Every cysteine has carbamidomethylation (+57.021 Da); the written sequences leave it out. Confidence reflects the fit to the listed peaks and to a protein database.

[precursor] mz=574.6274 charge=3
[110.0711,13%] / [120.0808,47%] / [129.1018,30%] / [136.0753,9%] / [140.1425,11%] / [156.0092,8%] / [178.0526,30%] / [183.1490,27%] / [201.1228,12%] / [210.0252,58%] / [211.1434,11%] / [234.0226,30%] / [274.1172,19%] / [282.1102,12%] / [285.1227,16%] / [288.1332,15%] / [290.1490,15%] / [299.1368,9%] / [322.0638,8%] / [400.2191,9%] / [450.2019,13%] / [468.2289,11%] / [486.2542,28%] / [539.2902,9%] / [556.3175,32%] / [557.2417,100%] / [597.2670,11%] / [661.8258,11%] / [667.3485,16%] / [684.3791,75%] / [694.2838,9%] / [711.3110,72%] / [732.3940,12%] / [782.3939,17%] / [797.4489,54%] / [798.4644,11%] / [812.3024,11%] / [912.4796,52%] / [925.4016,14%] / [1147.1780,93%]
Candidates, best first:
1. LPPCENVDLQRPNGL (0.99)
Share of listed intensity explained: 40% | Cleavages seen: 9 of 14 | Protein match: Microfibrillar-associated protein 5 (MFAP5, Q13361) | Order not shown by the fragments: L1-P2, P3-C4, P12-L15
What each peak is: 183.1490 (a2) | 211.1434 (b2) | 400.2191 (y4) | 468.2289 (b4) | 539.2902 (y5-NH3) | 556.3175 (y5) | 597.2670 (b5) | 661.8258 (b11^2) | 667.3485 (y6-NH3) | 684.3791 (y6) | 694.2838 (b6-NH3) | 711.3110 (b6) | 797.4489 (y7) | 912.4796 (y8) | 925.4016 (b8)

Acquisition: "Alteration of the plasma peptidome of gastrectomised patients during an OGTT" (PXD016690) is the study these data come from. The analysed material came from Homo sapiens. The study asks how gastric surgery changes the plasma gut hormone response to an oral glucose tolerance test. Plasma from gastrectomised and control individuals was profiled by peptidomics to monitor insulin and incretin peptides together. Recorded for this sample: material: blood plasma; extract: acetonitrile precipitation and HLB solid-phase extraction (peptides). Digestion protocol: none (no protease). These spectra were measured on Q Exactive.